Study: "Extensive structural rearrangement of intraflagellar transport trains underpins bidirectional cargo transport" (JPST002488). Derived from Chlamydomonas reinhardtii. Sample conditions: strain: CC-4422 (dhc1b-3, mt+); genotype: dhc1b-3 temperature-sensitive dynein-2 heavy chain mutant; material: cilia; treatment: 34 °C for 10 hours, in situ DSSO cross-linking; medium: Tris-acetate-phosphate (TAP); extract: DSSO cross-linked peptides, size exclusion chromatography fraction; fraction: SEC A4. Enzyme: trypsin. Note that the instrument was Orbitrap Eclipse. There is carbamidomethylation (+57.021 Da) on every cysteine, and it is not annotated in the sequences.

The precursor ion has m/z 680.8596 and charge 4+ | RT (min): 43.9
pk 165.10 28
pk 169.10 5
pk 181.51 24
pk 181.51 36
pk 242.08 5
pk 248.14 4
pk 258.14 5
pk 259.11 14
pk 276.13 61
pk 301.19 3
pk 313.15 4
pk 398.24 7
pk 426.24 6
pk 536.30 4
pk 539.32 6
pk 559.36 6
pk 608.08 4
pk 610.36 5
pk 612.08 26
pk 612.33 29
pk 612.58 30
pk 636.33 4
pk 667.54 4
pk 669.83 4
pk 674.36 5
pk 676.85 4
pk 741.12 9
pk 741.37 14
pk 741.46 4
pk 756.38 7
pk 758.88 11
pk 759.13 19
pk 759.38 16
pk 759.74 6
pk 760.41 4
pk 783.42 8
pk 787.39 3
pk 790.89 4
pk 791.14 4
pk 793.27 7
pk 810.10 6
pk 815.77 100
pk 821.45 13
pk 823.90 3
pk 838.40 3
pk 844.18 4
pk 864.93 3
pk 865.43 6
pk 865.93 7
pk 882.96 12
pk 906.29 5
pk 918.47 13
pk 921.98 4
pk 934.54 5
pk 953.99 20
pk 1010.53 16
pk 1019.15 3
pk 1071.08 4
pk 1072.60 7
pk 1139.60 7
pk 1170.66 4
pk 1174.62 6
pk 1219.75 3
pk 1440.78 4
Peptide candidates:
#1 FQPASGLLAAGDEHGVVHIFDTAVLR: highly likely
Modifications: none
Chemical formula: C123H190N34O36
Theoretical neutral mass: 2719.4082 Da
Intensity explained: 57%
Backbone bonds with an ion: 12 of 25
Organism: Chlamydomonas reinhardtii
Neutral mass: 2719.409 Da
Order not shown by the fragments: F1-Q2, S5-L7, G11-V16, F20-D21, T22-R26
Marked peaks:
  169.10 int PA
  248.14 a2
  258.14 int SGL
  259.11 b2-NH3
  276.13 b2
  313.15 int PASG
  426.24 int PASGL
  536.30 y9^2+
  539.32 int PASGLL
  559.36 y5
  612.08 y24^4+
  612.33 y24^4+ M+1
  612.58 y24^4+ M+2
  636.33 y18^3+
  759.74 y22^3+
  783.42 y23^3+
  815.77 y24^3+
  821.45 y7
  882.96 y16^2+
  918.47 y17^2+
  934.54 y8
  953.99 y18^2+
  1010.53 y19^2+
  1170.66 y10
  1174.62 y23^2+